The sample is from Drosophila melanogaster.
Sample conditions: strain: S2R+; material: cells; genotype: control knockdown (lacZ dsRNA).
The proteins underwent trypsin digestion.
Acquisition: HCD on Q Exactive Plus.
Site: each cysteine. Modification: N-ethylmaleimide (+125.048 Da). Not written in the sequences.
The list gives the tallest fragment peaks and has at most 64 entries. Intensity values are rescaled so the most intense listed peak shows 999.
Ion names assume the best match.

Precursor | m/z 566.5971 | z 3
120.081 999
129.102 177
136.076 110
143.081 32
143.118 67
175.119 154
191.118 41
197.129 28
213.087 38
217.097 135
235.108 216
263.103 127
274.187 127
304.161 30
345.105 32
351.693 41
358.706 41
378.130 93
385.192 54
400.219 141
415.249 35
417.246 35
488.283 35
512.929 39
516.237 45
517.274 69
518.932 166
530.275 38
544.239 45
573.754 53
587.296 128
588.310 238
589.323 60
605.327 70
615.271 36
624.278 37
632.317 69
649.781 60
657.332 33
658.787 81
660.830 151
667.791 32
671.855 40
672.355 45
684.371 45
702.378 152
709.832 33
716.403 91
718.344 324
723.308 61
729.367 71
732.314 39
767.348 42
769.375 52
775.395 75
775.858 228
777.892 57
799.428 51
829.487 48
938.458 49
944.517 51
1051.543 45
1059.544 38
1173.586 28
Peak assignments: 175.119 y1 +R | 274.187 y2 +V | 517.274 y4 +NE | 588.310 y5 +A | 716.403 y6 +K | 358.706 y6(2+) | 829.487 y7 +L | 415.249 y7(2+) | 944.517 y8 +D | 1059.544 y9 +D | 530.275 y9(2+) | 1173.586 y10 +N | 587.296 y10(2+) | 660.830 y11(2+) +F | 718.344 y12(2+) +D | 775.858 y13(2+) +D | 263.103 b2 +FD | 378.130 b3 +D | 709.832 y12-NH3(2+) | 767.348 y13-NH3(2+) | 235.108 a2 | 345.105 NDD internal | 120.081 imm. F
First choice: FDDFNDDLKANEVR (secure)
PTMs: none
Molecular formula: C73H108N20O27
Precursor error: +0.1 ppm
Explained intensity: 56%
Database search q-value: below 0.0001
Source protein: Spectrin alpha chain (alpha-Spec, P13395)
Observed mass: 1696.769 Da
Likely also present: AAPDYKLYGETAIER/3 at m/z 566.29, with 143.081 b2 | 304.161 y2 | 417.246 y3 | 488.283 y4 | 775.395 y7 | 938.458 y8 | 1051.543 y9